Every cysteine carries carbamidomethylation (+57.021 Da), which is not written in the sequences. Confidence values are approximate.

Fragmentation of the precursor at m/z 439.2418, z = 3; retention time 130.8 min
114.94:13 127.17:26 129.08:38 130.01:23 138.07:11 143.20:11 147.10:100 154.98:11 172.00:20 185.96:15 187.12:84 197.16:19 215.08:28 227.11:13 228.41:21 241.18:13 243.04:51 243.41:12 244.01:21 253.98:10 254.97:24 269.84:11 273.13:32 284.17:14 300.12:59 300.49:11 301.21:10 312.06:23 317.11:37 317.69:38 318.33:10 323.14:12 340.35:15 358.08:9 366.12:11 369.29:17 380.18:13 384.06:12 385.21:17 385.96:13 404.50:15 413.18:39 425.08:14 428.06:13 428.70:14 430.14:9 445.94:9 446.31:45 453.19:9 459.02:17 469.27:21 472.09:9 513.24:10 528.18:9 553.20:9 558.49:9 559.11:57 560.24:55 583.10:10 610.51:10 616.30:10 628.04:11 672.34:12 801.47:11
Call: GNTLEEILEGLK
Confidence: 99%
PTMs: none; Molecular formula: C57H98N14O21; Calculated monoisotopic mass: 1314.7031 Da; Backbone bonds with an ion: 8 of 11; Order taken from the database: G1-N2, L4-E5, G10-L11
Matched peaks: y1-H2O at 129.08 | y1 at 147.10 | b2 at 172.00 | b3 at 273.13 | y3 at 317.11 | y4 at 446.31 | y5 at 559.11 | y6 at 672.34 | y7 at 801.47

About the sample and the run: The biological material was derived from Mus musculus. The digest was prepared with trypsin. Fragments were measured at unit resolution, so match them within 0.5 m/z.